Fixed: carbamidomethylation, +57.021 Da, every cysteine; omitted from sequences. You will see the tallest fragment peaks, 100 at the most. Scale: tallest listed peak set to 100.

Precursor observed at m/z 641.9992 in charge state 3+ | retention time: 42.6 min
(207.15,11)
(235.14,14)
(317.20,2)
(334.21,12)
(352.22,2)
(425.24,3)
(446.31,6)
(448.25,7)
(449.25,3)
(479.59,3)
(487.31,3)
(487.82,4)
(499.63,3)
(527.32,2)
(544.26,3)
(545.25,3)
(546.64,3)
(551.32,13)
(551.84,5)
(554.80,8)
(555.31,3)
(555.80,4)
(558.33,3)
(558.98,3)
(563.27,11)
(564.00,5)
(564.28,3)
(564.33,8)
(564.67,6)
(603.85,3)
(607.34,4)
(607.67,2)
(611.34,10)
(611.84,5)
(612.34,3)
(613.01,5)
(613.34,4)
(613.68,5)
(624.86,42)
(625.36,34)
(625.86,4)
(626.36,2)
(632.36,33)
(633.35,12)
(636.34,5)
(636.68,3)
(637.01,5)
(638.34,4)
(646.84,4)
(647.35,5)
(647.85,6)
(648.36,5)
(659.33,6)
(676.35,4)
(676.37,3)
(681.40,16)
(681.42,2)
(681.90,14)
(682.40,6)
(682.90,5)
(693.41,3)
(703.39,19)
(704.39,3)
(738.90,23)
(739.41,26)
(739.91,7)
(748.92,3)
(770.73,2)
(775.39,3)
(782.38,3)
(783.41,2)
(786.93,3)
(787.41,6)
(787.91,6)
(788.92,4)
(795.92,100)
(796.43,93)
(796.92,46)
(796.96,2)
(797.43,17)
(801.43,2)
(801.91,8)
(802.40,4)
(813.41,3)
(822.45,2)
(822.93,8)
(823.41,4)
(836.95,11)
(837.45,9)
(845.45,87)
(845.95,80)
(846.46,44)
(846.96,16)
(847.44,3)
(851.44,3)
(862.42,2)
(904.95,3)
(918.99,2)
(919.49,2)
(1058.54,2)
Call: SFVNDIFERIAGEASRL 0.99
Modified residues: none | Elemental formula: C85H134N24O27 | Calculated mass: 1922.9850 Da | Mass error: -4.8 ppm | Termini: one end was not made by the enzyme | Order not fixed by the main ion series: E8-R9, G12-E13, A14-L17
Interpreted peaks: 207.15 is a2, 235.14 is b2, 334.21 is b3, 446.31 is y4, 448.25 is b4, 449.25 is b4 isotope, 545.25 is b5-H2O, 551.32 is y10++, 554.80 is b9++, 563.27 is b5, 611.34 is b10++, 624.86 is y11++, 632.36 is y6, 633.35 is y6 isotope, 659.33 is b6-NH3, 676.35 is b6, 681.40 is y12++, 703.39 is y7, 704.39 is y7 isotope, 738.90 is y13++, 795.92 is y14++, 823.41 is b7, 845.45 is y15++, 918.99 is y16++

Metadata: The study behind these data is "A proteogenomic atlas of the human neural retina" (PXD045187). The sample was taken from Homo sapiens. Sample details: material: neural retina; clinical group: healthy (no visual impairment). The sample was digested using chymotrypsin. Note that the instrument was timsTOF Pro 2. Expect fragment mass errors of up to 0.5 m/z.